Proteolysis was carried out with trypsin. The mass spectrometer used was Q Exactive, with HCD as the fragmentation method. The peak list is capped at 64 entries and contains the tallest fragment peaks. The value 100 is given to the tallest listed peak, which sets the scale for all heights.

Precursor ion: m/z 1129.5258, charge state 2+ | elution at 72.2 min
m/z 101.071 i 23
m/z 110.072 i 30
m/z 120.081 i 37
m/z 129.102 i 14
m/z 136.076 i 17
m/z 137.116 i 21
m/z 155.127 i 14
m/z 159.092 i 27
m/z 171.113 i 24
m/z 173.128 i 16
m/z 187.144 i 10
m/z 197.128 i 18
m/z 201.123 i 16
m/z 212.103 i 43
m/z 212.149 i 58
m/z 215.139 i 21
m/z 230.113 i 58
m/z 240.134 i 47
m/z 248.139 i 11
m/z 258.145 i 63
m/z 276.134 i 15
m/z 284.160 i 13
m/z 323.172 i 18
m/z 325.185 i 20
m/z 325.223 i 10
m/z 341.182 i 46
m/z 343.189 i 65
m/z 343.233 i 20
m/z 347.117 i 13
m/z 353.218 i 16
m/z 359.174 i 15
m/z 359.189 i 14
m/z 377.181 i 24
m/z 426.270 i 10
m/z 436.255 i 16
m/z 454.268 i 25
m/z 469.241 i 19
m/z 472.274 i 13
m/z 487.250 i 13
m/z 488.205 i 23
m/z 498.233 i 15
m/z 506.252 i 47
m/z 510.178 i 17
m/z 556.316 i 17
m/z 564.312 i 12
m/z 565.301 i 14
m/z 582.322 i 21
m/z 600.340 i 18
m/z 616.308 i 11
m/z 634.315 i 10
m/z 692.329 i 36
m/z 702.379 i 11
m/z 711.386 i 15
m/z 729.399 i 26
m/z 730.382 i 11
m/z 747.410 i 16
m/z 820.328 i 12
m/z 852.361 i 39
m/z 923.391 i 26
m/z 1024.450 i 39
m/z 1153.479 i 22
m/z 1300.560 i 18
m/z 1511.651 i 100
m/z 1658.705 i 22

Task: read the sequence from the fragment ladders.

With a charge of 2+, the precursor at m/z 1129.5258 amounts to 2257.037 Da as a neutral molecule.

Here is the y series, read from the C-terminus and starting from water plus a proton (19.018):
y1 155.127: +136.109 = K(+8.01)
y2 212.149: +57.022 = G
y3 343.189: +131.040 = M
y4 506.252: +163.063 = Y
y5 692.329: +186.077 = W
y6 852.361: +160.032 = C(+57.02)
y7 923.391: +71.030 = A
y8 1024.450: +101.059 = T
y9 1153.479: +129.029 = E
y10 1300.560: +147.081 = F
y12 1511.651: +211.091 = perhaps N + P (order unknown)
y13 1658.705: +147.054 = F
What is left from the last y ion to MH+: 599.34 = an unread stretch

b series (read from the N-terminus; start 1.007, a proton):
b2 171.113: +170.106 = perhaps A + V, or G + L/I (order unknown)
b3 258.145: +87.032 = S
b5 472.274: +214.129 = perhaps L/I + T (order unknown)
b6 600.340: +128.066 = Q
b7 747.410: +147.070 = F

Sequence with mass gaps: [gap 170.106]S[gap 214.129]QF[gap 211.091]FETAC(cam)WYMGK(+8).

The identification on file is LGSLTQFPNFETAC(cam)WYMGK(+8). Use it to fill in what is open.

Gap 170.106 -> LG (170.106)
Gap 214.129 -> LT (214.132)
Gap 211.091 -> PN (211.096)
Its calculated mass is 2257.043 Da, and the precursor gives 2257.037.

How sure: confident, 99%
Matched peaks: immonium Q 101.07, immonium F 120.08, immonium Y 136.08, y1-H2O 137.12, y1 155.13, immonium W 159.09, b2 171.11, int(SL-CO) 173.13, int(LT-CO) 187.14, int(LT-H2O) 197.13, int(SL) 201.12, int(PN) 212.10, y2 212.15, int(LT) 215.14, int(TQ) 230.11, b3-H2O 240.13, int(QF-CO) 248.14, b3 258.15, int(QF) 276.13, y3 343.19, int(C(cam)W) 347.12, b4-H2O 353.22, int(FPN) 359.17, int(GSLT) 359.19, int(TQF) 377.18, b5-H2O 454.27, b5 472.27, y4 506.25, int(C(cam)WY) 510.18, b6-H2O 582.32, b6 600.34, y5 692.33, b7-H2O 729.40, b7-NH3 730.38, b7 747.41, y6 852.36, y7 923.39, y8 1024.45, y9 1153.48, y10 1300.56, y12 1511.65, y13 1658.71